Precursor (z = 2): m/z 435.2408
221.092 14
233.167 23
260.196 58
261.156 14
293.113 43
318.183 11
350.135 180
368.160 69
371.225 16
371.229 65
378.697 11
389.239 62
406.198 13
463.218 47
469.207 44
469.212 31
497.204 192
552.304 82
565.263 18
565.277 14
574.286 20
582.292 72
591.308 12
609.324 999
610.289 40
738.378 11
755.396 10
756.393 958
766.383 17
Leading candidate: LFGYEIK (99%)
PTMs: none
Monoisotopic mass: 868.4695 Da
Explained intensity: 95%
Precursor neutral mass: 868.467 Da
Residues whose order the peaks leave open: I6-K7
Ion assignments:
int GY	221.092
a2	233.167
y2	260.196
b2	261.156
int YE	293.113
b3	318.183
int GYE	350.135
int FGY	368.160
y3-H2O	371.229
y6^2	378.697
y3	389.239
int YEI	406.198
int GYEI	463.218
int FGYE	497.204
y4	552.304
a5	582.292
y5-H2O	591.308
y5	609.324
b5	610.289
y6-H2O	738.378
y6	756.393

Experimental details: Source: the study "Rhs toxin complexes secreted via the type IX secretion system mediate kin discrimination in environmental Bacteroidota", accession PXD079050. Origin (species): Chryseobacterium nematophagum. Sample details: material: culture supernatant (secreted proteins); genotype: wild type; time: overnight culture; extract: TCA precipitation. Digestion protease: trypsin. Data acquired on timsTOF HT.